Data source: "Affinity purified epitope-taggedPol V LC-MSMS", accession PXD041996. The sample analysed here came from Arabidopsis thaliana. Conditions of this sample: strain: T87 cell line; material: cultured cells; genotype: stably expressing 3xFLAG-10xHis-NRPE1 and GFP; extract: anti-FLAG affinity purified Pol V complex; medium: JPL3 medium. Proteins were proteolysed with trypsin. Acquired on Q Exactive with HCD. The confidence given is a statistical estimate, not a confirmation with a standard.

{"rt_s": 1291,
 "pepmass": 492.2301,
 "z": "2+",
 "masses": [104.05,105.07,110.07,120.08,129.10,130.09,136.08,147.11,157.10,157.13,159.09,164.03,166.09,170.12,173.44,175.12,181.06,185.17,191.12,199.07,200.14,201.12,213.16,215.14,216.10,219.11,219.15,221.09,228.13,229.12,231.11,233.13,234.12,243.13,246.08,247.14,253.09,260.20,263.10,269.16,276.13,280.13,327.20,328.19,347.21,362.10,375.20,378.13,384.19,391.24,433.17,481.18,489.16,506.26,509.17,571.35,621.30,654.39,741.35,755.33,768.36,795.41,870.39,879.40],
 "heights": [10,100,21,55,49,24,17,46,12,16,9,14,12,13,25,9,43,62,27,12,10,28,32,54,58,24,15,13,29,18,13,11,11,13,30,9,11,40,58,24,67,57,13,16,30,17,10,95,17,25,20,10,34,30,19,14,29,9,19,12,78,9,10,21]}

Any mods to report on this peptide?
No modifications to list.

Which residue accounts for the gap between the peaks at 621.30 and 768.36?
With a residue mass of 147.07, phenylalanine (F) matches the gap of 147.06.

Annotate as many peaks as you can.
immonium M 104.05
immonium F 120.08
y1-H2O 129.10
y1-NH3 130.09
y1 147.11
b2-NH3 199.07
b2 216.10
y2 260.20
internal DDM 362.10
internal FDD 378.13
y3 391.24
y4 506.26
internal FDDM 509.17
y5 621.30
y6 768.36
y7-NH3 879.40

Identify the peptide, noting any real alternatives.
SQFDDMLK 99%

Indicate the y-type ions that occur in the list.
y1, y2, y3, y4, y5 and y6.

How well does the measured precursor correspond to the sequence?
The expected m/z is 492.2288, making the error +2.7 ppm.

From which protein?
Basic endochitinase B (CHI-B, P19171), residues 93 to 100 (other genes whose proteins hold it: 2).